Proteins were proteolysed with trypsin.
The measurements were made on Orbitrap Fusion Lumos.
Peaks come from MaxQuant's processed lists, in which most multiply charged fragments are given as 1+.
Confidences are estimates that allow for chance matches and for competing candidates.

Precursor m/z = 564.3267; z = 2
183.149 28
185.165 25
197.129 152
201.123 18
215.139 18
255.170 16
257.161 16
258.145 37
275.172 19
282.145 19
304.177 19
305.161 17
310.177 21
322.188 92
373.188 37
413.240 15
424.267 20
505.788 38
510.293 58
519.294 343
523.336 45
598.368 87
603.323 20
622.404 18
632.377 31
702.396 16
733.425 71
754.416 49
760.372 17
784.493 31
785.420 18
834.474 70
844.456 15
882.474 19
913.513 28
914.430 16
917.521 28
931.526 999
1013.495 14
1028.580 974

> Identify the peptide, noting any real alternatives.
VPPTTLPFQK
Posterior probability: 0.99

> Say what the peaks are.
- 931.526: y8
- 1028.580: y9
- 519.294: y4
- 197.129: b2
- 733.425: y6
- 834.474: y7
- 510.293: internal-PPTTL
- 505.788: y9-H2O++
- 258.145: y2-NH3
- 373.188: internal-PFQ
- 632.377: y5
- 913.513: y8-H2O
- 275.172: y2
- 215.139: internal-TL
- 257.161: y2-H2O
- 413.240: internal-PTTL